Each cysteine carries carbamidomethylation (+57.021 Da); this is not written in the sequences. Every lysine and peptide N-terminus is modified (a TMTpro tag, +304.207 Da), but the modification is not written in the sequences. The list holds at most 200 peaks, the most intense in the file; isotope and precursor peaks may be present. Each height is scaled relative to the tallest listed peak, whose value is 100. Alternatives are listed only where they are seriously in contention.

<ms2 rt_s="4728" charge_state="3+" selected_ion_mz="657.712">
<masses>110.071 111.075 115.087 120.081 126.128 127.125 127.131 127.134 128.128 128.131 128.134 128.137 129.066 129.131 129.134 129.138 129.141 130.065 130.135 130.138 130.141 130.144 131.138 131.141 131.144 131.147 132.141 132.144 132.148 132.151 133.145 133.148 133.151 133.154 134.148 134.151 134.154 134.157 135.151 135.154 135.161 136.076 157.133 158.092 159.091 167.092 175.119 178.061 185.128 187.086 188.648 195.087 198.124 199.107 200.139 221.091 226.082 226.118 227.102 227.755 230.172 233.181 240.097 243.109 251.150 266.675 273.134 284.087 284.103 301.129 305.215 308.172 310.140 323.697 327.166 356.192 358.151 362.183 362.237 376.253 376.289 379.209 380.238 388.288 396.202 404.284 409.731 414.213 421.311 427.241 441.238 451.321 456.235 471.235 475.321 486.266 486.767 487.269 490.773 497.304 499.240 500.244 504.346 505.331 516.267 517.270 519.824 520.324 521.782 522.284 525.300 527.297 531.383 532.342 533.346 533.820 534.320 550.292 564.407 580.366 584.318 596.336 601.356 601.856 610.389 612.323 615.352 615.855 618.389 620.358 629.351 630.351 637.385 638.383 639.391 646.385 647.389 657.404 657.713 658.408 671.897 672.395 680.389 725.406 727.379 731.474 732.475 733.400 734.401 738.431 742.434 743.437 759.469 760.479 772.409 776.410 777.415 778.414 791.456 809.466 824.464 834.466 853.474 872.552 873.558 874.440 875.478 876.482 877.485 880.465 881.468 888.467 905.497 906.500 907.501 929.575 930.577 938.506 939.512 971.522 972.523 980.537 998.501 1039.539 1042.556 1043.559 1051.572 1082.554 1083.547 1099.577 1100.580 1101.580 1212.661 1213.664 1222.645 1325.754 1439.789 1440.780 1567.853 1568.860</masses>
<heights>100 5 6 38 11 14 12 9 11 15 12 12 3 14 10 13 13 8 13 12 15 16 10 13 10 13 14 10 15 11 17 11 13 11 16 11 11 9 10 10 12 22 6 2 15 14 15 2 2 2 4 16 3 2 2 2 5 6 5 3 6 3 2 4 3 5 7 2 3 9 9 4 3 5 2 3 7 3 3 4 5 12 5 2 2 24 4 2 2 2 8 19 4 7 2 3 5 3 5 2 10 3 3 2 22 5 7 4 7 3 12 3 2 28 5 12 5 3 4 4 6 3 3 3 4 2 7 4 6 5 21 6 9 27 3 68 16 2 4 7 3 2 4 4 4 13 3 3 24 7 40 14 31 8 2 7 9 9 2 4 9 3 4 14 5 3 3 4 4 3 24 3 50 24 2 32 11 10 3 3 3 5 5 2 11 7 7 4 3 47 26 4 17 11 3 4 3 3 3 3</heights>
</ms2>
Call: VQNLLGHYLIHGFR
How sure: almost certain, 99%
Theoretical neutral mass: 1970.1175 Da
Intensity explained: 74%
Bonds covered: 12 of 13
Protein: tRNA (34-2'-O)-methyltransferase regulator WDR6 (WDR6, Q9NNW5)
Species: Homo sapiens
Observed mass: 1970.114 Da
Stretches of unproven order: G12-F13
Peak assignments: 110.071 (imm(H)); 646.385 (b3); 905.497 (y7); 1099.577 (y9); 742.434 (y6); 120.081 (imm(F)); 929.575 (b6); 759.469 (b4); 532.342 (b2); 1100.580 (y9 iso1); 404.284 (b1); 906.500 (y7 iso1); 136.076 (imm(Y)); 516.267 (y4); 629.351 (y5); 1212.661 (y10); 133.145 (reporter); 134.148 (reporter); 647.389 (b3 iso1); 195.087 (internal GH); 130.144 (reporter); 128.131 (reporter); 132.148 (reporter); 130.141 (reporter); 175.119 (y1); 129.131 (reporter); 743.437 (y6 iso1); 167.092 (internal GH-CO); 132.141 (reporter); 127.125 (reporter); 872.552 (b5); 131.147 (reporter); 129.141 (reporter); 133.151 (reporter); 129.138 (reporter); 130.135 (reporter); 131.141 (reporter); 731.474 (a4); 128.134 (reporter); 533.820 (b7²⁺); 130.138 (reporter); 379.209 (y3); 128.137 (reporter); 127.131 (reporter); 135.161 (reporter); 128.128 (reporter); 133.154 (reporter); 133.148 (reporter); 132.151 (reporter); 930.577 (b6 iso1); 126.128 (reporter); 134.154 (reporter); 134.151 (reporter); 1213.664 (y10 iso1); 1042.556 (y8); 131.144 (reporter); 132.144 (reporter); 499.240 (y4-NH3); 129.134 (reporter); 135.154 (reporter); 135.151 (reporter); 131.138 (reporter); 134.157 (reporter); 305.215 (cleaved tag); 127.134 (reporter); 301.129 (internal HY); 615.352 (b8²⁺); 1043.559 (y8 iso1); 471.235 (internal LGHY); 521.782 (y8²⁺); 358.151 (internal GHY); 273.134 (internal HY-CO); 618.389 (a3); 630.351 (y5 iso1); 517.270 (y4 iso1); 534.320 (b7²⁺ iso1); 873.558 (b5 iso1); 376.289 (a1); 111.075 (imm(H) iso1); 533.346 (b2 iso1); 308.172 (internal LGH); 1101.580 (y9 iso2); 1082.554 (y9-NH3); 243.109 (internal QN); 1325.754 (y11); 657.713 (precursor³⁺); 725.406 (y6-NH3); 615.855 (b8²⁺ iso1); 671.897 (b9²⁺); 1440.780 (y12 iso1); 888.467 (y7-NH3); 732.475 (a4 iso1); 550.292 (y9²⁺); 1567.853 (y13); 527.297 (internal HYLI); 1439.789 (y12); 1568.860 (y13 iso1); 251.150 (internal IH); 362.183 (y3-NH3); 500.244 (y4-NH3 iso1); 504.346 (a2); 356.192 (internal QNL); 522.284 (y8²⁺ iso1); 672.395 (b9²⁺ iso1); 158.092 (y1-NH3); 612.323 (y5-NH3); 414.213 (internal HYL); 907.501 (y7 iso2)

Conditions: In terms of species, the sample is from Homo sapiens. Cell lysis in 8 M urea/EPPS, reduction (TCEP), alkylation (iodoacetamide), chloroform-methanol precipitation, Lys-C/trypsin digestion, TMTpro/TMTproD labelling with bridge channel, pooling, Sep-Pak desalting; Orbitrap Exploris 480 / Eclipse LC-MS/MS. The sample: material: cells. Proteins were proteolysed with trypsin. Acquired with HCD fragmentation.